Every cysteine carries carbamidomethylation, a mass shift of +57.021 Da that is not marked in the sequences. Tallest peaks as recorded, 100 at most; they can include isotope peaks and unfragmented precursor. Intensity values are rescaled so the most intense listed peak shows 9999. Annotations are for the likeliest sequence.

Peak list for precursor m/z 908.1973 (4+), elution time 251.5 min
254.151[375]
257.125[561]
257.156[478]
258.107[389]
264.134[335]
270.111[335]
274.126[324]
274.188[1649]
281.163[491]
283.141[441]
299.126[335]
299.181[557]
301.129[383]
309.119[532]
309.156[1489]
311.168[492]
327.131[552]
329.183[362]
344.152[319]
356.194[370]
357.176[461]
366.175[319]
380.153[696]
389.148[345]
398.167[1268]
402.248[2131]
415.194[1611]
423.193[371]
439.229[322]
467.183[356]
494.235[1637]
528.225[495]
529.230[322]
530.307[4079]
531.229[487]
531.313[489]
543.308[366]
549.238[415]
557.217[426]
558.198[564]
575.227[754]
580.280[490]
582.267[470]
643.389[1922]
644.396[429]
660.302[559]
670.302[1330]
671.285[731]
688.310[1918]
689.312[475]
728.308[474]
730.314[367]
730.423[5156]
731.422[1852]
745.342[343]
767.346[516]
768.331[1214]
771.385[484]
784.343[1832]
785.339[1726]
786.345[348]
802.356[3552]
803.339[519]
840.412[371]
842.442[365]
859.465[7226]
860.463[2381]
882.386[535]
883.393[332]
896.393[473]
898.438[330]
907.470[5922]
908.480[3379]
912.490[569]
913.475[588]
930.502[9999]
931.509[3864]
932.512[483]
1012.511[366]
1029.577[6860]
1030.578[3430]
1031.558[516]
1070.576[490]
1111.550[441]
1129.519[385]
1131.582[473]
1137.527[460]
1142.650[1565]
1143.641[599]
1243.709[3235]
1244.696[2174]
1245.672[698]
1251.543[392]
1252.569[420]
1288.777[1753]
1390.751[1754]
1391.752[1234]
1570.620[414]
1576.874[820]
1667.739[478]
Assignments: y2 274.19; y3 402.25; y4 530.31; y5 643.39; y6 730.42; y7 859.47; y8 930.50; y9 1029.58; y10 1142.65; y11 1243.71; y12 1390.75; y13 1576.87; b2 257.13; b3 344.15; b4 415.19; b5 575.23; b6 688.31; b7 745.34; b8 802.36; y2-NH3 257.16; y7-NH3 842.44; y8-H2O 912.49; y8-NH3 913.48; b3-NH3 327.13; b4-NH3 398.17; b5-H2O 557.22; b5-NH3 558.20; b6-H2O 670.30; b6-NH3 671.29; b7-NH3 728.31; b8-H2O 784.34; b9-NH3 882.39; int(NW) 301.13; int(GGPP) 309.16; int(SLQ) 329.18; int(LQN) 356.19; int(LDQ) 357.18; int(CLD) 389.15; y4+i 531.31; y5+i 644.40; b6+i 689.31; y6+i 731.42; b8-H2O+i 785.34; b8-H2O+2i 786.35; y7+i 860.46; b9-NH3+i 883.39; y8+i 931.51; y8+2i 932.51; y9+i 1030.58; y12+i 1391.75
Top hit: QQSACIGGPPN(deam)ACLDQLQNWFTIVAESLQQVR (tentative) / QQSACIGGPPNACLDQLQNWFTIVAESLQQVR picked at isotope +1 (speculative) / QQSACIGGPPNACLDQLQN(deam)WFTIVAESLQQVR (speculative) / QQSACIGGPPNACLDQ(deam)LQNWFTIVAESLQQVR (speculative)
From protein: Signal transducer and activator of transcription 1-alpha/beta (STAT1, P42224)
Residues: 243-274

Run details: Origin (species): Homo sapiens. Conditions of this sample: material: cell line; strain: CAOV3. Digestion protease: trypsin. The spectra were recorded with HCD fragmentation.